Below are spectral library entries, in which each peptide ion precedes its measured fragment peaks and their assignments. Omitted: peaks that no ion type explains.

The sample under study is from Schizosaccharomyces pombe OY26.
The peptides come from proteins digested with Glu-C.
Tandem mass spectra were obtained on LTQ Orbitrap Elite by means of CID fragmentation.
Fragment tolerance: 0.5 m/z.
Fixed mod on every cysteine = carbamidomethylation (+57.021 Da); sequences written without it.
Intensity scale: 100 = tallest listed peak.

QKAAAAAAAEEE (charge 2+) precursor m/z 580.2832
```
239.2/11 = b2-H2O,
240.1/31 = b2-NH3,
277.0/40 = y2,
328.1/14 = b3,
381.3/12 = b4-H2O,
382.2/36 = b4-NH3,
399.2/17 = b4,
406.1/14 = y3,
442.3/44 = a5 or b10++,
452.2/18 = b5-H2O,
453.3/47 = b5-NH3,
454.4/13 = b5-NH3 isotope,
477.2/61 = y4,
478.2/15 = y4 isotope,
506.9/88 = b11++,
523.3/47 = b6-H2O,
524.3/100 = b6-NH3,
525.4/26 = b6-NH3 isotope,
530.2/20 = y5-H2O,
541.3/23 = b6,
548.3/86 = y5,
549.1/23 = y5 isotope,
594.3/62 = b7-H2O,
595.3/88 = b7-NH3,
596.3/19 = b7-NH3 isotope,
601.3/14 = y6-H2O,
612.3/41 = b7,
619.2/63 = y6,
620.3/17 = y6 isotope,
665.3/65 = b8-H2O,
683.4/76 = b8,
684.4/20 = b8 isotope,
690.3/60 = y7,
691.4/14 = y7 isotope,
736.4/43 = b9-H2O,
737.4/68 = b9-NH3,
738.6/14 = b9-NH3 isotope,
754.4/64 = b9,
755.4/18 = b9 isotope,
761.3/24 = y8,
865.5/35 = b10-H2O,
866.5/72 = b10-NH3,
867.5/12 = b10-NH3 isotope,
883.5/84 = b10,
884.5/30 = b10 isotope,
903.5/11 = y10
```
Conf.: near certain

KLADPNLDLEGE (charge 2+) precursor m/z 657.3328
```
205.0/17 = y2,
313.3/7 = b3,
316.1/13 = y3-H2O,
334.3/7 = y3,
410.2/8 = b4-H2O,
428.2/45 = b4,
429.2/9 = b4 isotope,
447.4/7 = y4,
491.0/13 = b9++,
525.3/8 = b5,
544.3/8 = y5-H2O,
555.4/39 = b10++,
562.3/21 = y5,
584.1/41 = b11++,
735.4/21 = b7-NH3,
752.4/74 = b7,
753.5/27 = b7 isotope,
867.5/38 = b8,
886.5/54 = y8,
887.5/17 = y8 isotope,
980.6/53 = b9,
981.6/33 = b9 isotope,
1001.5/12 = y9,
1002.7/8 = y9 isotope,
1109.6/100 = b10,
1110.6/45 = b10 isotope,
1166.7/17 = b11,
1167.7/11 = b11 isotope
```
Conf.: near certain